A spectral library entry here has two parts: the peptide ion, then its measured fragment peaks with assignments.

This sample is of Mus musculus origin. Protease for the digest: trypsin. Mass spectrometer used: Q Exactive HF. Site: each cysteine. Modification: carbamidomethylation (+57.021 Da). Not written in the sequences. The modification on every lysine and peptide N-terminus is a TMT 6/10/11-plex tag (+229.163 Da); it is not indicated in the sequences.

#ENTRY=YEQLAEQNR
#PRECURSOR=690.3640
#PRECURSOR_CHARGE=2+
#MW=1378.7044
#peak_mz,Relative intensity,label
1222.586,100,
1221.589,9,
1205.565,20,
1204.560,17,
1150.550,15,
987.487,15,y_8
963.500,22,b_6
858.444,9,y_7
834.458,23,b_5
763.418,30,b_4
735.423,8,a_4
681.847,6,p-NH3 2+
650.336,37,b_3
622.342,6,a_3
524.792,4,
522.279,20,b_2
494.285,4,a_2
417.222,22,y_3
401.244,7,
393.235,19,b_1
365.240,16,a_1
272.136,15,y_2-NH3
248.182,17,
230.171,81,whole tag
201.088,4,int(AE)
188.160,8,
176.160,6,
175.120,48,y_1
158.093,15,y_1-NH3
154.236,4,
136.076,6,Imm-Y
112.088,5,Imm-R-NH3
END
Conf.: confident, 99%